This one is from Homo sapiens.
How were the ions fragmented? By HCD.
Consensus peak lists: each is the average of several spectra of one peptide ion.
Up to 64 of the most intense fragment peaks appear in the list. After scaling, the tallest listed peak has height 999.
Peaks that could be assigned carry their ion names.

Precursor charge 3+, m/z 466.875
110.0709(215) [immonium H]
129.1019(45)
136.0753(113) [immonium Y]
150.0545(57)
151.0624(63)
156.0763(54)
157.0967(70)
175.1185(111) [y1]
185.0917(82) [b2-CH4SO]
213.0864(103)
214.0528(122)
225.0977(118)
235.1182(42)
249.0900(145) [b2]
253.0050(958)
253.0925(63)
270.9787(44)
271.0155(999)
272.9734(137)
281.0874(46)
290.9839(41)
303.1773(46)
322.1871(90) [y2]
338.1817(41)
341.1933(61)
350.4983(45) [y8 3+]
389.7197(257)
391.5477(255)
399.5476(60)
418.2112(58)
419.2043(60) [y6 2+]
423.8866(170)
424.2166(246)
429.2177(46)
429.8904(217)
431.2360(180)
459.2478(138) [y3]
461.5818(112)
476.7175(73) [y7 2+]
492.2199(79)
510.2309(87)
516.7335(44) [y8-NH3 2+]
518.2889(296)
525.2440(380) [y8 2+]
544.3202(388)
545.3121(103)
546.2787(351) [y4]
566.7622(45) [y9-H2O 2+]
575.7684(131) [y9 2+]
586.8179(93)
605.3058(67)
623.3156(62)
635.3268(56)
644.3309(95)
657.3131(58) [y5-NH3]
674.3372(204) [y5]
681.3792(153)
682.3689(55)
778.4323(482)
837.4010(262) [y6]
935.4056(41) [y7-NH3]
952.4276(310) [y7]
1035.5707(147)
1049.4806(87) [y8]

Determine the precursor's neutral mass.
1397.603 Da, obtained as 3 × (m/z − 1.00728).

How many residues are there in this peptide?
11 residues in total.

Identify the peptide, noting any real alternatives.
TM[+15.9949]TPDYQSHFR
Estimated confidence: very high, 99%